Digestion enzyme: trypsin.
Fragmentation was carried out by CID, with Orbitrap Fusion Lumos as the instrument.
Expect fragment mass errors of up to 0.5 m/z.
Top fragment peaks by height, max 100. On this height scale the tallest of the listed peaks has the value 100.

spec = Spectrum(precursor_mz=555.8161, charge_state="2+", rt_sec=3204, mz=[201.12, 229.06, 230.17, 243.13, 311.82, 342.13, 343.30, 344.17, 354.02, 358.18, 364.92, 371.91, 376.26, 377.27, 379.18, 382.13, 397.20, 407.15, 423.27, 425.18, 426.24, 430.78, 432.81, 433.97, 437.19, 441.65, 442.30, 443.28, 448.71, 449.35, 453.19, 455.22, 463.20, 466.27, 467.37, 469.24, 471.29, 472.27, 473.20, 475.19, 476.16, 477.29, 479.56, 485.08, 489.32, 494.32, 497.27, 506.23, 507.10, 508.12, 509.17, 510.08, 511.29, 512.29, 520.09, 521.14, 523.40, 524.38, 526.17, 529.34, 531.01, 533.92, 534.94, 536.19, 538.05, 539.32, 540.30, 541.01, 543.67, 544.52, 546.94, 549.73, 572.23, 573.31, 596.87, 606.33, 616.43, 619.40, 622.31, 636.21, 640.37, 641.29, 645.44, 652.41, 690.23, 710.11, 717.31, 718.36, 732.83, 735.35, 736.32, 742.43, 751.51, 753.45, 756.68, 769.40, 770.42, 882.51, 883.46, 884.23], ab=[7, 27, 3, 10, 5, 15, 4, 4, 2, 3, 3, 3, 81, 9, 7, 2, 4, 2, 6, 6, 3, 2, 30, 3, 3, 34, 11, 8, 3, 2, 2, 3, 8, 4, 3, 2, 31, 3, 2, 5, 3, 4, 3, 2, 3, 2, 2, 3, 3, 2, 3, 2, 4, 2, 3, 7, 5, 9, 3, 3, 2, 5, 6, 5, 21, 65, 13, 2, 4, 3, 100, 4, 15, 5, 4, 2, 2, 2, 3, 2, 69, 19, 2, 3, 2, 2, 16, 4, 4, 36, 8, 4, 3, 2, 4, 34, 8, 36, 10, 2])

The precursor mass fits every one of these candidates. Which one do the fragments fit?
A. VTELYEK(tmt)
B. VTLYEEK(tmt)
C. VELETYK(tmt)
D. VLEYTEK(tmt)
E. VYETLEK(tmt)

(C)
The counts of b and y ions that match are 6 for A, 6 for B, 12 for C, 7 for D and 5 for E.

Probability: 99%
Annotation: 201.12 a(2); 229.06 b(2); 342.13 b(3); 376.26 y(1); 377.27 y(1)+i; 441.65 y(5)^2; 453.19 b(4)-H2O; 471.29 b(4); 472.27 b(4)+i; 539.32 y(2); 540.30 y(2)+i; 546.94 precursor-H2O^2; 572.23 b(5); 573.31 b(5)+i; 622.31 y(3)-H2O; 640.37 y(3); 641.29 y(3)+i; 717.31 b(6)-H2O; 718.36 b(6)-H2O+i; 735.35 b(6); 736.32 b(6)+i; 769.40 y(4); 770.42 y(4)+i; 882.51 y(5); 883.46 y(5)+i